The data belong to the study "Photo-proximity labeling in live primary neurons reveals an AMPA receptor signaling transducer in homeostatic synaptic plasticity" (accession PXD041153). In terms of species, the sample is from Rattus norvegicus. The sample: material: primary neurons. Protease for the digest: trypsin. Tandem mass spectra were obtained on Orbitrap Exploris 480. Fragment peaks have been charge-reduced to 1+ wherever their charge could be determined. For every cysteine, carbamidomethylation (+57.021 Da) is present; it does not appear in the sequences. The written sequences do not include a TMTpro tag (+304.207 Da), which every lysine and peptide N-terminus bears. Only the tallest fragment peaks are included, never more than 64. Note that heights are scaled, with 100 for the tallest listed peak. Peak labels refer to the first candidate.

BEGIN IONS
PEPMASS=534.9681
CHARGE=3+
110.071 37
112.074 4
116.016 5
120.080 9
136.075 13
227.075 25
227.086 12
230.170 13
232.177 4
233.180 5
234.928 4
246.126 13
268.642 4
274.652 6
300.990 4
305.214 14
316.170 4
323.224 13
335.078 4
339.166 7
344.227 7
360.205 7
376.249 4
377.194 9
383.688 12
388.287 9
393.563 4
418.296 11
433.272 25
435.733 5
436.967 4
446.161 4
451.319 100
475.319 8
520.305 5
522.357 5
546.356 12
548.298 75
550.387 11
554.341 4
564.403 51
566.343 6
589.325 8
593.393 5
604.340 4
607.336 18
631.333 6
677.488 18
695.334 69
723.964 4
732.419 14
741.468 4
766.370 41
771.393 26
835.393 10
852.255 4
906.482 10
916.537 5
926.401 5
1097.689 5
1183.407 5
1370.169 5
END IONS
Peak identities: 451.32 y1 | 548.30 b2 | 695.33 b3 | 564.40 y2 | 766.37 b4 | 433.27 b1 | 677.49 y3 | 305.21 cleaved tag | 631.33 b3-CH4SO | 520.31 a2 | 926.40 b5
Candidate: QDM[Oxidation]ACLLK, near certain
Modifications: oxidation on M3 | Formula: C56[13C]14H121N13[15N]4O20S2 | Theoretical neutral mass: 1601.8766 Da | Precursor error: +3.6 ppm | Intensity explained: 49%